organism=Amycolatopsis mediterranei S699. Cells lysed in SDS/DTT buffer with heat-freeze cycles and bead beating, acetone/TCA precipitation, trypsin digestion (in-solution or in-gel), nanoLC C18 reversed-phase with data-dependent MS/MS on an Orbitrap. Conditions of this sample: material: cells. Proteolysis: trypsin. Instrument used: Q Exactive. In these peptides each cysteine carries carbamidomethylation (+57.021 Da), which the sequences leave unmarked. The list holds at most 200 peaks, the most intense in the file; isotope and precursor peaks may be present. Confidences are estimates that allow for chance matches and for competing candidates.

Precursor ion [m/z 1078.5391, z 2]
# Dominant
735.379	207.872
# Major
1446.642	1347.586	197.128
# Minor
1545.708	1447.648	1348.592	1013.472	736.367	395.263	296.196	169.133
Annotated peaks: 735.379 y6, 1013.472 y8 +YD, 1347.586 y11 +GNY, 1446.642 y12 +V, 1545.708 y13 +V, 169.133 internal VP-CO, 197.128 internal VP, 296.196 internal VPV, 395.263 internal VPVV, 1348.592 y11 13C, 1447.648 y12 13C
Sequences that fit:
#1 TDVPVVVVGNYYDPATQYR - very likely, 90%
Explained intensity: 78%
Protein: Peptidase/hydrolase (RAM_25245, A0A9R0NZG3)
Protein positions: 455-473
Protein's organism: Amycolatopsis mediterranei
Measured neutral mass: 2155.064 Da